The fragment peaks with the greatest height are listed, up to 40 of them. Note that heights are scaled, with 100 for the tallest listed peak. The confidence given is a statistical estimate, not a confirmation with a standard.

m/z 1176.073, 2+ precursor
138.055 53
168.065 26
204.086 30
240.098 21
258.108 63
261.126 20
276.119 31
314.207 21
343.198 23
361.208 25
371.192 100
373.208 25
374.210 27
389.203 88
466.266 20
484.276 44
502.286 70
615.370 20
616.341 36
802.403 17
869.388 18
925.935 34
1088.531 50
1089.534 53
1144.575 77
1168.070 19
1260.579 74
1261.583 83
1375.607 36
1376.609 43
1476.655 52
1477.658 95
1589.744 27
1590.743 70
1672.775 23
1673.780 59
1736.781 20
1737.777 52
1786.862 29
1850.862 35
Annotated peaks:
- 373.208: y3
- 616.341: y5
- 802.403: y7
- 1088.531: y10
- 1260.579: y12
- 1375.607: y13
- 1476.655: y14
- 1589.744: y15
- 1736.781: y16
- 276.119: b3
- 389.203: b4
- 502.286: b5
- 615.370: b6
- 1672.775: y16-64
- 258.108: b3-18
- 371.192: b4-18
- 484.276: b5-18
- 361.208: a4
- 261.126: internal-IM(+15.99)
- 314.207: internal-SII
- 374.210: internal-IIM(+15.99)
- 1089.534: y10 M+1
- 1261.583: y12 M+1
- 1376.609: y13 M+1
Proposed peptide: STSIIIM(+15.99)LTDGDANTGESRPEK 99%
Mods: oxidation on M7
Share of listed intensity explained: 61%
Backbone bonds with an ion: 12 of 21
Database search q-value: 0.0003
Source protein: Inter-alpha-trypsin inhibitor heavy chain H3 (Itih3, Q61704)
Protein positions: 386-407
Protein's organism: Mus musculus
Precursor neutral mass: 2350.131 Da
Order taken from the database: S1-S3, G11-D12, A13-T15, G16-E17, S18-R19, P20-K22

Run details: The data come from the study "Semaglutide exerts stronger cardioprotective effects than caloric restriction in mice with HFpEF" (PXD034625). In terms of species, the sample is from Mus musculus. Sample conditions: material: blood plasma. Proteins were subjected to digestion with trypsin. Fragmented using HCD.